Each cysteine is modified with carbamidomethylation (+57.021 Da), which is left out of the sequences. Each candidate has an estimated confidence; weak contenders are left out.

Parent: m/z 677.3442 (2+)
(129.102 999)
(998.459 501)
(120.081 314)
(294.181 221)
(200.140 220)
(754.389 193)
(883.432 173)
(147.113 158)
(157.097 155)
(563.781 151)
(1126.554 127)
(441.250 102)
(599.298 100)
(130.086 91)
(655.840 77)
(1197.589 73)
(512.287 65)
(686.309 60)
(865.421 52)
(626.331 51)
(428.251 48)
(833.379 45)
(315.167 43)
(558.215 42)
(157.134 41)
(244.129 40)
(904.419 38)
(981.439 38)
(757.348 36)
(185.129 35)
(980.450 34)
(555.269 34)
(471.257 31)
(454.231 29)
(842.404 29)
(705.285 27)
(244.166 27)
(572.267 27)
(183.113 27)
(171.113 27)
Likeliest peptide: [+43.0058]-IAKDEGANAFFK (prob. 90%)
Modified residues: carbamylation on the N-terminus
Chemical formula: C61H92N16O19
Backbone bonds with an ion: 10 of 11
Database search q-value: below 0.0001
Source protein: ADP/ATP translocase 1 (Slc25a4, P48962)
Species: Mus musculus
Observed mass: 1352.674 Da
Order not shown by the fragments: G6-A7
Labelled peaks:
120.081 → imm F
129.102 → a1
130.086 → y1-NH3
147.113 → y1
157.097 → b1
200.140 → a2
244.129 → KD internal
294.181 → y2
315.167 → AKD internal
441.250 → y3
454.231 → b4-NH3
471.257 → b4
512.287 → y4
555.269 → y10-NH3 2+
563.781 → y10 2+
599.298 → y11 2+
626.331 → y5
754.389 → y7
842.404 → b8
865.421 → y8-H2O
883.432 → y8
980.450 → y9-H2O
981.439 → y9-NH3
998.459 → y9
1126.554 → y10
1197.589 → y11

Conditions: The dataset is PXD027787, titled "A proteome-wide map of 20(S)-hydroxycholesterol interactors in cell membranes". The sample material stems from Mus musculus. Sample conditions: strain: NIH3T3; material: cell lysate; extract: biotinylated 20(S)-hydroxycholesterol probe pulldown. The protease here was trypsin. Tandem mass spectra were obtained by HCD.